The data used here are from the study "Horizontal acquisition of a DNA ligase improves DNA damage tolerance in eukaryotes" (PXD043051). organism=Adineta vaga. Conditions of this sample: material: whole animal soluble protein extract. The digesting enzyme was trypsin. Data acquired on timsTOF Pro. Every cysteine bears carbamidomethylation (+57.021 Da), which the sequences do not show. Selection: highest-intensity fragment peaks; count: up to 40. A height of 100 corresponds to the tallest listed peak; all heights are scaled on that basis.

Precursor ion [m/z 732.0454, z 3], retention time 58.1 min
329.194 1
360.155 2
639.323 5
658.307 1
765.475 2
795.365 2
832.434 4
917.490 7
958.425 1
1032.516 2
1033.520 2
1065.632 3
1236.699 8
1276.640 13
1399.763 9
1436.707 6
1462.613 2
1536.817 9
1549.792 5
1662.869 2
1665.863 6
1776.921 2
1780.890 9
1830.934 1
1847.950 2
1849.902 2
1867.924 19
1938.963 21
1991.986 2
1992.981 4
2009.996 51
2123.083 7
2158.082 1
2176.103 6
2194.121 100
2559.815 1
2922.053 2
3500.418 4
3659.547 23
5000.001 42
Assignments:
| m/z | ion |
|---|---|
| 329.19 | y3 +PGR |
| 1065.63 | y9 |
| 1236.70 | y11 +GN |
| 1399.76 | y12 +Y |
| 1536.82 | y13 +H |
| 1665.86 | y14 +E |
| 1780.89 | y15 +D |
| 1867.92 | y16 +S |
| 1938.96 | y17 +A |
| 2010.00 | y18 +A |
| 2123.08 | y19 +I |
| 658.31 | b7 |
| 795.37 | b8 +H |
| 958.43 | b9 +Y |
| 765.48 | y7-NH3 |
| 1849.90 | y16-H2O |
| 1991.99 | y18-H2O |
| 1992.98 | y18-NH3 |
| 2194.12 | prec |
Interpretation: AIAASDEHYGNPWALLRPGR
P(correct): 99%
Error: +2.9 ppm
Explained intensity: 66%
Residues the ladder does not order: G10-N11, P12-R17, P18-R20